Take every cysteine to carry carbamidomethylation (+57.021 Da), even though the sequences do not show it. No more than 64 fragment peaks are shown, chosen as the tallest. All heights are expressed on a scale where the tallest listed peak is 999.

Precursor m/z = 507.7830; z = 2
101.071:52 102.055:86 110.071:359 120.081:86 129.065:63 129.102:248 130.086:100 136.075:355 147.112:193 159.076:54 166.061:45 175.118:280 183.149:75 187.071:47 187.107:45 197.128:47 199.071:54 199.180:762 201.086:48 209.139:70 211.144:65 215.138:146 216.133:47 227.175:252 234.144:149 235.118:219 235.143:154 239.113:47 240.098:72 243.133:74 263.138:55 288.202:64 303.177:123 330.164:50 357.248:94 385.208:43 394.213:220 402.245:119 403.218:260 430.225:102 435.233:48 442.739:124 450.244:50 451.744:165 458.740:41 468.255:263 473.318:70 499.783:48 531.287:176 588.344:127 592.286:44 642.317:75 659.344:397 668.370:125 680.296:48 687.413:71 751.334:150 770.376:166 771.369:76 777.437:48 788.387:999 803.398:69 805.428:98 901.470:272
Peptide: LLEQENLR [near certain]
PTMs: none | Theoretical neutral mass: 1013.5506 Da | Share of listed intensity explained: 40% | Cleavages seen: 7 of 7 | From protein: Sodium/calcium exchanger 1-like (LOC116300535, A0A6P8IEH8) | Position in protein: 342-349 | Residues whose order the peaks leave open: none
Ion assignments: y1 (175.118); y2 (288.202); y3 (402.245); y4 (531.287); y5 (659.344); y6 (788.387); y7 (901.470); b2 (227.175); y5-NH3 (642.317); y6-H2O (770.376); a2 (199.180); Q immonium (101.071); E immonium (102.055)

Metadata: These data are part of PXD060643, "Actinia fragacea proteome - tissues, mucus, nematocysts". The biological material was derived from Actinia fragacea. Recorded for this sample: material: nematocysts; extract: SDT buffer protein extract, trypsin digest. Digest: trypsin. Measured on Q Exactive HF.